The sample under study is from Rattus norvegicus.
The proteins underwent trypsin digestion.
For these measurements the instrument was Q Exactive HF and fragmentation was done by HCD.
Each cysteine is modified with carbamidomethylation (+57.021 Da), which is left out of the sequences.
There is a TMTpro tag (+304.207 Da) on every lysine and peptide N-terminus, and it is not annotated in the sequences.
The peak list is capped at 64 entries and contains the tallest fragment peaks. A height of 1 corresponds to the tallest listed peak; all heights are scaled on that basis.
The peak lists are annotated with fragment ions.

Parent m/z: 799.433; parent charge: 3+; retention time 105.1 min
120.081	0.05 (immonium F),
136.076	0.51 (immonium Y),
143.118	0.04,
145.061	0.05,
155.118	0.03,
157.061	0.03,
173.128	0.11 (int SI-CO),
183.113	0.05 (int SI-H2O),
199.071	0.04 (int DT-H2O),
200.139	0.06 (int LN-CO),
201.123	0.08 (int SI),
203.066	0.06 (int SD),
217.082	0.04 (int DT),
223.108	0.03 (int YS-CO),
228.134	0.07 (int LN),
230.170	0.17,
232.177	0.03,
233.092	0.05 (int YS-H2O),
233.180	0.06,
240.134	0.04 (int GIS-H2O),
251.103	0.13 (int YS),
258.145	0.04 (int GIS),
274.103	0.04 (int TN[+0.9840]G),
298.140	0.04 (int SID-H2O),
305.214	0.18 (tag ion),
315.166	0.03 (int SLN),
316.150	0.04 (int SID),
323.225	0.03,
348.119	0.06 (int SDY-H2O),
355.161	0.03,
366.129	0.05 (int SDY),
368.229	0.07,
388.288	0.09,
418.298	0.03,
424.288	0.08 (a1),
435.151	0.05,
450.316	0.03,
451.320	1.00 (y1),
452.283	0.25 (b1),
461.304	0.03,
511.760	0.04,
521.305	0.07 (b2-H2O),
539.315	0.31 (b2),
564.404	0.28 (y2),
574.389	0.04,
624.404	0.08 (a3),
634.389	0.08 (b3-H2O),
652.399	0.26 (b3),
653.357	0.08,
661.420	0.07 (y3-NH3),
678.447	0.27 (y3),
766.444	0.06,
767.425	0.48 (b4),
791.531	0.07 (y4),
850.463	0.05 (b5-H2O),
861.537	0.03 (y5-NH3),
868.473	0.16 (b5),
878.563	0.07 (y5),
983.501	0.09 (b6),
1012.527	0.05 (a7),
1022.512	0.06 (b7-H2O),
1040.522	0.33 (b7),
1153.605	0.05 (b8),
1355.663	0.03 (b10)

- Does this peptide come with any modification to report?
  Yes; deamidation on N6.

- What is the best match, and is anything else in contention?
  FSIDTN[+0.9840]GISDYSLNIK
Probability correct: 99%

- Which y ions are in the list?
  y1, y2, y3, y4 and y5.

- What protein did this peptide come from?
  Alpha-1-inhibitor 3 (A1i3, P14046), residues 405 to 420.

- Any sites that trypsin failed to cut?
  Missed cleavages: none.

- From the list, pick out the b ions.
  b1, b2, b3, b4, b5, b6, b7, b8 and b10.